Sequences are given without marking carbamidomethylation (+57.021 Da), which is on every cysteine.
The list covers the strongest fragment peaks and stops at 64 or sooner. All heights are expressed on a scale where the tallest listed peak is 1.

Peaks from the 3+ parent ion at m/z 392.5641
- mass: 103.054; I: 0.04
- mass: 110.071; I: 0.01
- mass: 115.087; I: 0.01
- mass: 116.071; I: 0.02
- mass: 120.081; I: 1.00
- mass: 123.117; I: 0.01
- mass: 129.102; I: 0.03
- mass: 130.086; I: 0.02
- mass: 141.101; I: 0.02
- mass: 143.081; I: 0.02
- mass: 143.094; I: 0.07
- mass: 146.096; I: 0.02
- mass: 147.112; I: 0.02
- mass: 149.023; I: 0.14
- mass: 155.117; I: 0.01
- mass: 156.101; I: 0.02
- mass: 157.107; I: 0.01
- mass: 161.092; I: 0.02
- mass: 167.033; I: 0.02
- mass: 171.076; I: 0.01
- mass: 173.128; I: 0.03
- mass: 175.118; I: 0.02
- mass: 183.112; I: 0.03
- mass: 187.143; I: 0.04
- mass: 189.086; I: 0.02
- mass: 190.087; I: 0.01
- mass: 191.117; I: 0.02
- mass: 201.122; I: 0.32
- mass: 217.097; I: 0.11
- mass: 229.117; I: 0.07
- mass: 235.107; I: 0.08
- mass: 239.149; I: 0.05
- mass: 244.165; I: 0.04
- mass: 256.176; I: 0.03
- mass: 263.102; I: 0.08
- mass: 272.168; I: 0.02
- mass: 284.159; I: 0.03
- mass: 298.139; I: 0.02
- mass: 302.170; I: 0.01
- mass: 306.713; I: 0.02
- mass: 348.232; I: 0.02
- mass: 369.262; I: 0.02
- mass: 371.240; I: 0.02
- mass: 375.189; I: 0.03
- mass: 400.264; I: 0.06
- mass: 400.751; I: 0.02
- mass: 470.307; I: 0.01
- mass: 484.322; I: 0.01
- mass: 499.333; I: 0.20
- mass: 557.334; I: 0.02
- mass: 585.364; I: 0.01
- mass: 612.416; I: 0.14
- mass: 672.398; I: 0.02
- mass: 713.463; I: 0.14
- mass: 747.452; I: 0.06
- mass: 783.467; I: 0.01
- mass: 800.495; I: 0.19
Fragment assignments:
147.112  y1+ +K
244.165  y2+ +P
400.264  y3+ +R
499.333  y4+ +V
612.416  y5+ +L
306.713  y5++
713.463  y6+ +T
800.495  y7+ +S
400.751  y7++
263.102  b2+ +FD
129.102  y1-H2O+
130.086  y1-NH3+
348.232  y6-H2O++
783.467  y7-NH3+
235.107  a2+
161.092  int. ST-CO
171.076  int. ST-H2O
173.128  int. LS-CO
183.112  int. LS-H2O
189.086  int. ST
201.122  int. LS
229.117  int. DL
256.176  int. VR
284.159  int. LST-H2O
302.170  int. LST
369.262  int. LVR
470.307  int. TLVR
120.081  imm. F
Ranking:
#1 FDLSTLVRPK | 0.99
Elemental formula: C54H90N14O15; Mass error: -0.5 ppm; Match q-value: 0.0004; Protein: histidinol-phosphate transaminase (DASC09_032070, A0AAV5QMN8); Observed mass: 1174.670 Da; Residues whose order the peaks leave open: F1-D2

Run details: In terms of species, the sample is from Saccharomycopsis capsularis. The study asks whether the conserved tRNA-Leu(CAG) gene in Saccharomycopsis yeasts, which translate CUG as serine, contributes to translation, particularly during sporulation. This dataset covers a tRNA-Leu(CAG) deletion strain of S. capsularis grown under sporulation conditions, analysed by shotgun proteomics to check how CUG codons are translated. Conditions of this sample: strain: NRRL Y-17639; genotype: tRNA-Leu(CAG) deletion; material: cells; treatment: sporulation condition; medium: YM agar; time: 24 days at 25 °C. The proteins had been digested by trypsin. The spectra were recorded on Q Exactive. Where isotope peaks gave a fragment's charge, it was converted to its singly charged m/z.